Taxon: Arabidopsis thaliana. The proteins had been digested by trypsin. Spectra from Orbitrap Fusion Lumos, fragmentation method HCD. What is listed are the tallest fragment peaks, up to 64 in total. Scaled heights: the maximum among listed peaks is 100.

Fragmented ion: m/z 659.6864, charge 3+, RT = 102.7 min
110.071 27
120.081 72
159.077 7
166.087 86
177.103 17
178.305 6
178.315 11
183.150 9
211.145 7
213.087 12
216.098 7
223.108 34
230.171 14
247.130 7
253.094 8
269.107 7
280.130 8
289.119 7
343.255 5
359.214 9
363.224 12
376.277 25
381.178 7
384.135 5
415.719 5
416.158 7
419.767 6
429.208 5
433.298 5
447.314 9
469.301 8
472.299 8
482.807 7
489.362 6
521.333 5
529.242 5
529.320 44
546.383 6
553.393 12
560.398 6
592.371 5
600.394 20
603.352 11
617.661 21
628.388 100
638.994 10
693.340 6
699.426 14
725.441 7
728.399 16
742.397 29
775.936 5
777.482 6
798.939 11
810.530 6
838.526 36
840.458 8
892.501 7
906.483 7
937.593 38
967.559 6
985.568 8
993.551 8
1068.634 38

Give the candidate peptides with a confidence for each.
#1 (tmt)-ELGVPIVMHDYLTGGF (almost certain, 99%)

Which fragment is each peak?
110.071 [imm H], 120.081 [imm F], 159.077 [internal TG], 166.087 [y_1+], 183.150 [internal PI-CO], 211.145 [internal PI], 216.098 [internal TGG], 223.108 [y_2+], 230.171 [cleaved tag], 253.094 [internal HD], 269.107 [internal MH], 280.130 [y_3+], 359.214 [b_1+], 381.178 [y_4+], 384.135 [internal MHD], 416.158 [internal HDY], 472.299 [b_2+], 529.242 [internal HDYL], 529.320 [b_3+], 600.394 [a_4+], 603.352 [b_9++], 628.388 [b_4+], 693.340 [internal PIVMHD], 725.441 [b_5+], 742.397 [b_11++], 798.939 [b_12++], 810.530 [a_6+], 838.526 [b_6+], 840.458 [b_13-H2O++], 906.483 [b_15++], 937.593 [b_7+], 1068.634 [b_8+]

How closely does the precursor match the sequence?
Using the theoretical m/z of 659.6833, one obtains an error of +4.7 ppm.

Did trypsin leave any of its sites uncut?
Missed cleavages: none.